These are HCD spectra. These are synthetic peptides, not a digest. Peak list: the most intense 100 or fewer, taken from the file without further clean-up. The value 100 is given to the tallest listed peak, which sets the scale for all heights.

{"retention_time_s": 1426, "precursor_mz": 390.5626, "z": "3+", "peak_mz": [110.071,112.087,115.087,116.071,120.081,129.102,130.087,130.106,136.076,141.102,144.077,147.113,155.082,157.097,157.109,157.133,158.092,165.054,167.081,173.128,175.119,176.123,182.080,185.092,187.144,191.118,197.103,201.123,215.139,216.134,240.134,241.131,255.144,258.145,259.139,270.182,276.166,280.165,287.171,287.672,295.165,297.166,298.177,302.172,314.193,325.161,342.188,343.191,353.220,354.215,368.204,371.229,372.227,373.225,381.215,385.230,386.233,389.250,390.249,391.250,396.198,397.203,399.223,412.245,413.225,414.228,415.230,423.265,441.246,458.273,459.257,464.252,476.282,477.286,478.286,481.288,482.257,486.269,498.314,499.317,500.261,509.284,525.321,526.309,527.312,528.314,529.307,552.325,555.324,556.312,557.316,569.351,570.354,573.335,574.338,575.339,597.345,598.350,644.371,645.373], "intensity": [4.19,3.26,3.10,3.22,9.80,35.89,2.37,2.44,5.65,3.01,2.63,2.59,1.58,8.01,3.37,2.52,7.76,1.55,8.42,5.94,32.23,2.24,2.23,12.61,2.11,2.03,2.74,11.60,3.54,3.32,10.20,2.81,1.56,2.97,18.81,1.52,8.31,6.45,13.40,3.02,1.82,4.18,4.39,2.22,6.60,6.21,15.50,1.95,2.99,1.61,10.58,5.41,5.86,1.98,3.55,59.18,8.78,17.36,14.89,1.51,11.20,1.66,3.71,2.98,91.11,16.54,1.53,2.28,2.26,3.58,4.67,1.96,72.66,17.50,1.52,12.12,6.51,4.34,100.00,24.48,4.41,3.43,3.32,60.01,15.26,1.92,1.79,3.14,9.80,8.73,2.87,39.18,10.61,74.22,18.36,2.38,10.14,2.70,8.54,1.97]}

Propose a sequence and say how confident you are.
RGGAALAPSLTR (confidence 99%)

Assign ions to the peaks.
175.119 = y1; 276.166 = y2; 476.282 = y4; 573.335 = y5; 287.171 = y5 2+; 644.371 = y6; 342.188 = b4; 413.225 = b5; 526.309 = b6; 597.345 = b7; 157.109 = y1-H2O; 158.092 = y1-NH3; 259.139 = y2-NH3; 372.227 = y3-NH3; 458.273 = y4-H2O; 459.257 = y4-NH3; 555.324 = y5-H2O; 556.312 = y5-NH3; 197.103 = b2-NH3; 325.161 = b4-NH3; 396.198 = b5-NH3; 509.284 = b6-NH3; 255.144 = b6-NH3 2+; 314.193 = a4; 385.230 = a5; 498.314 = a6; 569.351 = a7; 157.097 = int(PS-CO); 167.081 = int(PS-H2O); 173.128 = int(SL-CO); 185.092 = int(PS); 187.144 = int(LT-CO); 201.123 = int(SL); 215.139 = int(LT); 280.165 = int(PSL-H2O); 298.177 = int(PSL); 302.172 = int(SLT); 353.220 = int(ALAP); 399.223 = int(PSLT); 112.087 = immonium R-NH3; 176.123 = y1 isotope; 287.672 = y5 2+ isotope; 343.191 = b4 isotope; 386.233 = a5 isotope; 397.203 = b5-NH3 isotope; 414.228 = b5 isotope; 415.230 = b5 2nd isotope; 477.286 = y4 isotope; 478.286 = y4 2nd isotope; 499.317 = a6 isotope; 527.312 = b6 isotope; 528.314 = b6 2nd isotope; 557.316 = y5-NH3 isotope; 570.354 = a7 isotope; 574.338 = y5 isotope; 575.339 = y5 2nd isotope; 598.350 = b7 isotope; 645.373 = y6 isotope